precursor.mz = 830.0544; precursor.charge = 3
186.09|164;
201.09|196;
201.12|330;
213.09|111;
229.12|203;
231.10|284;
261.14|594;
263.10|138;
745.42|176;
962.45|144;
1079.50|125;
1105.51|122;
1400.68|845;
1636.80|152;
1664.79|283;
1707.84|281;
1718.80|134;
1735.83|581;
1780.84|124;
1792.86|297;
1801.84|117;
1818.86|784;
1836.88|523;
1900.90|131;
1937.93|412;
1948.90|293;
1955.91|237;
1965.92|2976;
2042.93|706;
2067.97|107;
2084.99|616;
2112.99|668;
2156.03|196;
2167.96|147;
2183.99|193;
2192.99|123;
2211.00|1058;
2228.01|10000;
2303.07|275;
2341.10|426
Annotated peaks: y(2) +LE 261.14; y(20) 2303.07; b(2) +AN 186.09; b(13) 1400.68; b(15) +TY 1664.79; b(16) +A 1735.83; b(17) +T 1836.88; b(18) +E 1965.92; b(19) +F 2112.99; b(20) +D 2228.01; b(21) +L 2341.10; b(16)-NH3 1718.80; b(17)-H2O 1818.86; b(18)-NH3 1948.90; b(20)-NH3 2211.00; b(20)-H2O 2+ 1105.51; a(15) 1636.80; a(16) 1707.84; a(18) 1937.93; a(19) 2084.99; internal DL-CO 201.12; internal TE-H2O 213.09; internal DL 229.12; internal TE 231.10; internal FD 263.10
Ranking:
- ANSGAVKRQGRC[Carbamidomethyl]DTYATEFDLE - high
Modifications: carbamidomethylation on C12
Formula: C103H162N32O38S
Monoisotopic mass: 2487.1449 Da
Cleavages seen: 9 of 21
Measured neutral mass: 2487.141 Da
Residues whose order the peaks leave open: A1-N2, S3-D13, T14-Y15

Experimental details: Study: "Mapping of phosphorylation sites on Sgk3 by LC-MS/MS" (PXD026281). The sample comes from Homo sapiens. Experimental condition: strain: HEK 293T cells (expression host); material: purified recombinant Sgk3 protein; extract: GluC digest. Protease for the digest: Glu-C. Instrument: Q Exactive. Where isotope peaks gave a fragment's charge, it was converted to its singly charged m/z.